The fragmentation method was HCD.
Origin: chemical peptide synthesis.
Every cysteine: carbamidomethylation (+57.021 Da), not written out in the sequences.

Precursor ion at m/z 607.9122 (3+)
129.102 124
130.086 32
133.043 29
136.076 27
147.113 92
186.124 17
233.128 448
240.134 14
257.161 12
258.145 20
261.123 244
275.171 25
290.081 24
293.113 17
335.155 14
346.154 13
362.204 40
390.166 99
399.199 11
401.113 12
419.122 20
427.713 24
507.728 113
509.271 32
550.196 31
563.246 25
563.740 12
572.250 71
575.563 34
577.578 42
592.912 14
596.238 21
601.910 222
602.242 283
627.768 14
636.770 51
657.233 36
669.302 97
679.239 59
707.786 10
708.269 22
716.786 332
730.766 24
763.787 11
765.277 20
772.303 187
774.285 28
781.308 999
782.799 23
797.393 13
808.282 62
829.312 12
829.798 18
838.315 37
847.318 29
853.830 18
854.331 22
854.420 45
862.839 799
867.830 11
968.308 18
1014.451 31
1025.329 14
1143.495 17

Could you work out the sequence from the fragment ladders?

The 3+ precursor ion, m/z 607.9122, has neutral mass 1820.715 Da.

y series, read from the C-terminus, starting from water plus a proton (19.018):
y1 147.113: +128.095 = K
y2 275.171: +128.058 = Q
y3 362.204: +87.033 = S
y4 509.271: +147.067 = F
y5 669.302: +160.031 = C(+57.02)
y6 797.393: +128.091 = K
y7 854.420: +57.027 = G
y8 1014.451: +160.031 = C(+57.02)
y9 1143.495: +129.044 = E
How far from the last y ion to MH+? 678.23 = a stretch that the mass alone does not identify

Starting from a proton (1.007), the b series reads from the N-terminus:
b2 261.123: +260.116 = possibly L/I + M(+15.99), or P + Y
b3 390.166: +129.043 = E
b4 550.196: +160.030 = C(+57.02)
b5 679.239: +129.043 = E
b6 808.282: +129.043 = E
b7 968.308: +160.026 = C(+57.02)
b8 1025.329: +57.021 = G

From these steps alone: <260.116>ECEECGKCFSQK.

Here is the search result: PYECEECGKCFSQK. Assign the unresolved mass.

260.116: PY, 260.116 by calculation
Whole peptide: calculated 1820.717 Da, measured 1820.715.

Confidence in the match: high
Ions assigned: y12++ at 781.31 | y13++ at 862.84 | a2 at 233.13 | y11++ at 716.79 | precursor-NH3+++ at 602.24 | b2 at 261.12 | precursor-H2O+++ at 601.91 | y12-H2O++ at 772.30 | y1-H2O at 129.10 | y8++ at 507.73 | b3 at 390.17 | y5 at 669.30 | y1 at 147.11 | y9++ at 572.25 | b6 at 808.28 | b5 at 679.24 | y10++ at 636.77 | y7 at 854.42 | y3 at 362.20 | b13++ at 838.32 | b10++ at 657.23 | y13+++ at 575.56 | y4 at 509.27 | y1-NH3 at 130.09 | y8 at 1014.45 | b4 at 550.20 | immonium C(cam) at 133.04 | b12++ at 774.29 | immonium Y at 136.08 | y9-H2O++ at 563.25 | y2 at 275.17 | y7++ at 427.71 | b11++ at 730.77 | internal-EC at 290.08 | y11-NH3++ at 708.27 | y13-NH3++ at 854.33 | b12-H2O++ at 765.28 | y2-NH3 at 258.15 | internal-ECE at 419.12 | b13-NH3++ at 829.80 | y13-H2O++ at 853.83 | b7 at 968.31 | internal-YE at 293.11 | y9 at 1143.50 | internal-GK at 186.12 | b8 at 1025.33 | y5++ at 335.16 | y10-H2O++ at 627.77 | y6 at 797.39 | internal-CGK at 346.15 | b13-H2O++ at 829.31 | y2-H2O at 257.16 | internal-ECE-H2O at 401.11 | y9-NH3++ at 563.74 | y6++ at 399.20 | y11-H2O++ at 707.79